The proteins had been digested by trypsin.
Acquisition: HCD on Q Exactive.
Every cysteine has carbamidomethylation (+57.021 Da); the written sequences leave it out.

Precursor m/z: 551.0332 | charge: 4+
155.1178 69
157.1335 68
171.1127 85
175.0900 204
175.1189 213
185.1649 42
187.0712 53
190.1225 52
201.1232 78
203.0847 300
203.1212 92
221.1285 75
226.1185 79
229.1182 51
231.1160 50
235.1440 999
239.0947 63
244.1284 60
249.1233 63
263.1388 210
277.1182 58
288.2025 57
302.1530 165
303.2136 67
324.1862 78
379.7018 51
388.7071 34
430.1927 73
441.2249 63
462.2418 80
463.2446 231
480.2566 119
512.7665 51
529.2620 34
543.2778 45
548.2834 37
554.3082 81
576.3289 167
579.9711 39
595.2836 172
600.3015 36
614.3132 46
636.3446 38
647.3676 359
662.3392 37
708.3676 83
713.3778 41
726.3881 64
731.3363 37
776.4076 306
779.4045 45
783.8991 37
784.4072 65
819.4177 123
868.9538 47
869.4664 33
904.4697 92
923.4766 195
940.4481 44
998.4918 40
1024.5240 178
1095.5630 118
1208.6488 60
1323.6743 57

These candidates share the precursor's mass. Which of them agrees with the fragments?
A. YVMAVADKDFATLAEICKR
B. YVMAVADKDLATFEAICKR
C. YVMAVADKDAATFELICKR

B

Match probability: 99%
Annotation:
171.1127  int AV
175.0900  int MA-CO
175.1189  y1
187.0712  int AD
201.1232  int DL-CO
203.0847  int MA
203.1212  int VM-CO
221.1285  int TF-CO
229.1182  int DL
231.1160  int VM
235.1440  a2
244.1284  int DK
249.1233  int TF
263.1388  b2
277.1182  int FE
302.1530  int VMA
303.2136  y2
324.1862  y5++
379.7018  y6-H2O++
388.7071  y6++
430.1927  int ADKD
462.2418  y7++
463.2446  y3
512.7665  y8++
548.2834  y9++
576.3289  y4
647.3676  y5
662.3392  y11++
726.3881  y12++
776.4076  y6
783.8991  y13++
784.4072  y13++ 13C
819.4177  y14++
868.9538  y15++
904.4697  y16++
923.4766  y7
1024.5240  y8
1095.5630  y9
1208.6488  y10
1323.6743  y11
Apparently also in the isolation window: HGFVIEGEAIDSAFR (3+, m/z 549.94): b4 441.2249, y4 480.2566, b5 554.3082, y5 595.2836, y6 708.3676, y7 779.4045, b9 940.4481